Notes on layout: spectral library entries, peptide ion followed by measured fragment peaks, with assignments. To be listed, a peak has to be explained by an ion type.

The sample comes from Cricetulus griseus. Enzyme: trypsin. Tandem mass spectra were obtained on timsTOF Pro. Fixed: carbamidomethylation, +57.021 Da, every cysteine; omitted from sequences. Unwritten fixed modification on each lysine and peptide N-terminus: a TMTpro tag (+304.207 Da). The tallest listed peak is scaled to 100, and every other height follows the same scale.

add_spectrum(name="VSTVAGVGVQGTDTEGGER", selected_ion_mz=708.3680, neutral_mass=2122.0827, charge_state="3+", mz_array=[285.156,313.186,373.134,404.283,418.207,473.307,491.314,547.244,574.350,592.361,648.289,663.433,673.430,691.427,746.288,762.469,763.320,791.488,819.490,864.368,890.563,903.376,918.549,921.394,975.576,1031.441,1032.425,1049.450,1148.525,1205.534], intensity_array=[9,8,11,9,6,8,6,8,21,60,29,6,8,48,4,24,18,3,100,11,4,5,17,67,15,16,23,42,5,15], ann=["internal GVQ","internal GVGV","internal EGGE","b1+","y4+","b2-H2O+","b2+","y5+","b3-H2O+","b3+","y6+","a4+","b4-H2O+","b4+","y7-NH3+","b5+","y7+","a6+","b6+","y8+","a7+","y9-H2O+","b7+","y9+","b8+","y10-H2O+","y10-NH3+","y10+","y11+","y12+"])
ID confidence: confident, 99%

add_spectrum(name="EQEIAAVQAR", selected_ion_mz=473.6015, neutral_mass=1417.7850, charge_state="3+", mz_array=[101.071,158.094,175.118,305.217,357.182,374.217,406.262,434.258,527.292,534.320,544.316,562.315,615.358,663.359,691.357,728.449], intensity_array=[11,86,34,20,6,18,21,74,5,12,45,81,100,42,81,5], ann=["Q immonium","y1-NH3+","y1+","intact tag","y3-NH3+","y3+","a1+","b1+","y5-NH3+","a2+","y5+","b2+","y6+","a3+","b3+","y7+"])
ID confidence: confident, 99%

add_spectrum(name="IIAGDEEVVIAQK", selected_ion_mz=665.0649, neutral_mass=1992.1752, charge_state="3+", mz_array=[101.072,390.306,418.302,451.321,531.383,562.349,579.373,602.418,650.414,659.440,763.499,774.467,862.565,875.517,903.508,1004.556,1032.552,1131.629], intensity_array=[9,8,30,36,42,12,60,29,54,23,31,91,11,8,60,7,100,8], ann=["Q immonium","a1+","b1+","y1+","b2+","y2-NH3+","y2+","b3+","y3+","b4+","y4+","b5+","y5+","a6+","b6+","a7+","b7+","b8+"])
ID confidence: confident, 99%

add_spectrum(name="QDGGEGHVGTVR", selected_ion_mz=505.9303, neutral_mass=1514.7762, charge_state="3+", mz_array=[110.072,175.121,375.237,432.252,433.274,514.293,531.319,548.295,662.350,725.392,791.382,854.454,968.486], intensity_array=[100,15,3,10,4,4,22,9,6,3,11,4,3], ann=["H immonium","y1+","y3+","y4+","b1+","y5-NH3+","y5+","b2+","b4+","y7+","b5+","y8+","y10+"])
ID confidence: confident, 99%